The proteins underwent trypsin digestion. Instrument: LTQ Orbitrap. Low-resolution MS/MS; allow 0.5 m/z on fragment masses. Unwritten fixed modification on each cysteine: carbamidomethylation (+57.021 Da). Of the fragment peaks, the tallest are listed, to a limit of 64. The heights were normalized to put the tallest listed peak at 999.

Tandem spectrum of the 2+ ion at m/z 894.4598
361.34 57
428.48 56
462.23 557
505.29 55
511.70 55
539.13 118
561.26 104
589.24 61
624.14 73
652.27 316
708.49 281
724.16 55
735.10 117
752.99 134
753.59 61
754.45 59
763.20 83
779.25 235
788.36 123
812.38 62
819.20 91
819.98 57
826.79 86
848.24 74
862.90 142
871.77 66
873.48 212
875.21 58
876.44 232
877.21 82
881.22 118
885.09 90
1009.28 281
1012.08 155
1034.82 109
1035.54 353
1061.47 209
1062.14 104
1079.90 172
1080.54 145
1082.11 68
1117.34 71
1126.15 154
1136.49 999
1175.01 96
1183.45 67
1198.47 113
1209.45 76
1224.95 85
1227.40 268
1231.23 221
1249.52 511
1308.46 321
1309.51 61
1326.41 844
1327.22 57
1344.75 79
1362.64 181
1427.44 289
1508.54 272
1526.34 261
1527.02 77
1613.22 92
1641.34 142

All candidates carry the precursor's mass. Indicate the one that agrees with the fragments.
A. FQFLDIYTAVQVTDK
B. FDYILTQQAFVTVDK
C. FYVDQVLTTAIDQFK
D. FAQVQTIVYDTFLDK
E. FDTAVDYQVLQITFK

B

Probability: 99%
Identified fragments: y4 = 462.23, b4 = 539.13, y5 = 561.26, a5 = 624.14, b5 = 652.27, y6 = 708.49, b6-18 = 735.10, y13^2 = 763.20, y7 = 779.25, b7 = 881.22, precursor-18^2 = 885.09, b8 = 1009.28, y9 = 1035.54, b9 = 1080.54, y10 = 1136.49, b10-18 = 1209.45, b10 = 1227.40, y11 = 1249.52, b11-18 = 1308.46, b11 = 1326.41, b11 M+1 = 1327.22, y12-18 = 1344.75, y12 = 1362.64, b12 = 1427.44, b13-18 or y13-17 = 1508.54